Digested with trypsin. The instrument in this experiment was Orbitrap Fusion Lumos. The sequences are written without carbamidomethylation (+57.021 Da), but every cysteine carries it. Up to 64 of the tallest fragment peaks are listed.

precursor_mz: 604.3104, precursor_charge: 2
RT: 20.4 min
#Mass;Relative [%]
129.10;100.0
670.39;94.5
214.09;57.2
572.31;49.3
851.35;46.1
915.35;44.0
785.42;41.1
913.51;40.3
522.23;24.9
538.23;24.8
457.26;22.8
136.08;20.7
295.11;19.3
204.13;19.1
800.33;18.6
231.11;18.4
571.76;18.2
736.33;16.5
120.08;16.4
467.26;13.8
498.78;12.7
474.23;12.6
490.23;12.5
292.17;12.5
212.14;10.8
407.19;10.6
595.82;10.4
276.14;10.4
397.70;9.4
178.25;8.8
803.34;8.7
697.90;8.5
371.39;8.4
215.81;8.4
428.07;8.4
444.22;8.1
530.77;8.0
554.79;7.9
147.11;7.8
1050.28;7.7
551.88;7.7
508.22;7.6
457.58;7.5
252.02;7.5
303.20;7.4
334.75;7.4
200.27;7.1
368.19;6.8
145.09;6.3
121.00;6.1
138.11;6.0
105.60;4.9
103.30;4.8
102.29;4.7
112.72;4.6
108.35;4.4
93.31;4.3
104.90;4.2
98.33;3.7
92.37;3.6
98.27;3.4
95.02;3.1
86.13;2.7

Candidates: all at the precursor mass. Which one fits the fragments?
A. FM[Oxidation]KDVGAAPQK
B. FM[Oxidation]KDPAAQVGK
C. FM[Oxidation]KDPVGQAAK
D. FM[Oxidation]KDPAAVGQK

Best fit: B
b and y ions matched to peaks: 8 for A, 10 for B, 8 for C and 8 for D.

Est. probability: 0.99
What each peak is: 120.08 [immonium F] | 129.10 [y1-H2O] | 147.11 [y1] | 204.13 [y2] | 231.11 [b2-CH4SO] | 295.11 [b2] | 303.20 [y3] | 368.19 [internal PAAQ] | 457.26 [y9 2+] | 467.26 [internal PAAQV] | 474.23 [b4-CH4SO] | 498.78 [y10-CH4SO 2+] | 530.77 [y10 2+] | 538.23 [b4] | 572.31 [precursor-CH4SO 2+] | 670.39 [y7] | 785.42 [y8] | 913.51 [y9]
Likely co-fragmented peptide: YKDYEEGM[Oxidation]R, charge 2, m/z 603.76; its peaks: 292.17 [b2] | 407.19 [b3] | 508.22 [y4] | 800.33 [y6] | 915.35 [y7]